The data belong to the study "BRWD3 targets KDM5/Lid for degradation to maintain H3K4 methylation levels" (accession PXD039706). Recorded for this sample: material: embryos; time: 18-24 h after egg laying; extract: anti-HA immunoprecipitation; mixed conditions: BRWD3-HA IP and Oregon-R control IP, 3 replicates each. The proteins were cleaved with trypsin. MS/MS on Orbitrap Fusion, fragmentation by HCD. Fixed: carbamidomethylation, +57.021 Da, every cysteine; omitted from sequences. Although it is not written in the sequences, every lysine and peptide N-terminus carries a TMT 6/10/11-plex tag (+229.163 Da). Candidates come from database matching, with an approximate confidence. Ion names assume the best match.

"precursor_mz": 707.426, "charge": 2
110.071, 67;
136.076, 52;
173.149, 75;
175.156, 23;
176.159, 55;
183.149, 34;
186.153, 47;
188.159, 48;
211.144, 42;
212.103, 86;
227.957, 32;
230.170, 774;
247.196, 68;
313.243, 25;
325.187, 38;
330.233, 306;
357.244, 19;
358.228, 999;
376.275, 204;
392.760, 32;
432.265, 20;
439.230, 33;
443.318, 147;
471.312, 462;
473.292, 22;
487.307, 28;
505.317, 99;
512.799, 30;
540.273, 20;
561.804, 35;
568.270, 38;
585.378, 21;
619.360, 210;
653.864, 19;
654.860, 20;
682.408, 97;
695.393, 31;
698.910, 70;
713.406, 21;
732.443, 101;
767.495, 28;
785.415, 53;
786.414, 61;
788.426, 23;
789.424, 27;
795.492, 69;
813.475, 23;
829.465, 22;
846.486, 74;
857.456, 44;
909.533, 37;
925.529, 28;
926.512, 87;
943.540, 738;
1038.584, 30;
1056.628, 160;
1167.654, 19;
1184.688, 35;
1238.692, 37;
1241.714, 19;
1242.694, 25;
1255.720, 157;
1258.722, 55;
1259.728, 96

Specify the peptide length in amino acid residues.
8 residues.

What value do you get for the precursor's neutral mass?
The neutral mass is 1412.837 Da, from (m/z − 1.00728) × 2.

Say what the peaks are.
LP-CO internal at 183.149, LP internal at 211.144, PN internal at 212.103, whole tag at 230.170, LPN internal at 325.187, a1+ at 330.233, b1+ at 358.228, y1+ at 376.275, PNLN internal at 439.230, a2+ at 443.318, b2+ at 471.312, y2-H2O+ at 487.307, y2+ at 505.317, PNLNE internal at 568.270, y3+ at 619.360, b4+ at 682.408, prec-NH3++ at 698.910, y4+ at 732.443, a5+ at 767.495, b5+ at 795.492, y5-NH3+ at 829.465, y5+ at 846.486, b6+ at 909.533, y6-H2O+ at 925.529, y6-NH3+ at 926.512, y6+ at 943.540, b7+ at 1038.584, y7+ at 1056.628

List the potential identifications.
1. QLPNLNEK (very high, 99%)

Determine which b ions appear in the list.
b1, b2, b4, b5, b6 and b7.